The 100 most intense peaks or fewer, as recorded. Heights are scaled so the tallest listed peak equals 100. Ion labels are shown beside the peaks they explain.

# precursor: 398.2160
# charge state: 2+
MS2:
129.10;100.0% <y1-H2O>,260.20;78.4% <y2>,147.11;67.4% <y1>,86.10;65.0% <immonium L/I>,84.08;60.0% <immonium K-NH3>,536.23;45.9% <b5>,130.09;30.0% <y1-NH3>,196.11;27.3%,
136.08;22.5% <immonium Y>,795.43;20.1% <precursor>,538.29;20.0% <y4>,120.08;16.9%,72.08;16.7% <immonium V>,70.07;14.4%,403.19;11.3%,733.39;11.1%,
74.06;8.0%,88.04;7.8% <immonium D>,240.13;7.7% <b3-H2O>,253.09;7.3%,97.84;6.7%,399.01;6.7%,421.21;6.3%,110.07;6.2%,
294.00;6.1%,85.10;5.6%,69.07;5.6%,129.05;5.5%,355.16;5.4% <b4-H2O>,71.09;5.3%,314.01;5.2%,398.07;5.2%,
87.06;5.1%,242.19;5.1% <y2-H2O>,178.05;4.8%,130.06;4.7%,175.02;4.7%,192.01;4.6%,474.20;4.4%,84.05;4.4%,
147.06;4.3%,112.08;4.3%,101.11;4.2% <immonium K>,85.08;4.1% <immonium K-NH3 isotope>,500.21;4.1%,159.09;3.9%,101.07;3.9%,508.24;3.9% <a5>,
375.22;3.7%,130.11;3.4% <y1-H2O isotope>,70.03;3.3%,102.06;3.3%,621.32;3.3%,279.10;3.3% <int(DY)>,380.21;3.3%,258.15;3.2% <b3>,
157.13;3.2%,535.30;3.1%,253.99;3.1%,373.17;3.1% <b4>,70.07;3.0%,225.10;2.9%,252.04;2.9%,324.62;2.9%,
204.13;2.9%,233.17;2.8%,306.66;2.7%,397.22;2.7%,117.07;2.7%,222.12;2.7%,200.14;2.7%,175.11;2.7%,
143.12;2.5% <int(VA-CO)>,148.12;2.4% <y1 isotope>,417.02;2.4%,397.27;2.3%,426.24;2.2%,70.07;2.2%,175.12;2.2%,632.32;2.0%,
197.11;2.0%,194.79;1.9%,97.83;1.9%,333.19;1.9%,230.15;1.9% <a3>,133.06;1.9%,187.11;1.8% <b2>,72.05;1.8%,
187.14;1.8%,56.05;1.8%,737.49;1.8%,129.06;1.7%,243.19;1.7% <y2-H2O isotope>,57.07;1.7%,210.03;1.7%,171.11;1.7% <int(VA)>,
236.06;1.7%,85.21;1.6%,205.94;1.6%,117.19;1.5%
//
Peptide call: SVADYIK - very likely
Elemental formula: C36H58N8O12
Precursor mass error: +0.0 ppm
Share of listed intensity explained: 65%
Bonds covered: 5 of 6
Protein: Multidrug ABC transporter substrate-binding protein (BKM63_07600, A0A1J7BWK6)
Residues: 249-255
Precursor neutral mass: 794.417 Da
Order taken from the database: S1-V2

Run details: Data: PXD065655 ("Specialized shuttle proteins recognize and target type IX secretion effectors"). Sampled organism(s): Flavobacterium johnsoniae. Sample details: strain: CJ1827 (streptomycin-resistant derivative of ATCC 17061); material: cell lysate; medium: Casitone Yeast Extract (CYE); extract: anti-GFP co-immunoprecipitation after DSSO cross-linking. Peptides were generated by digestion with trypsin. The experiment used Q Exactive Plus as its mass spectrometer. Fragment m/z values are singly charged equivalents where a charge could be assigned, and as recorded otherwise.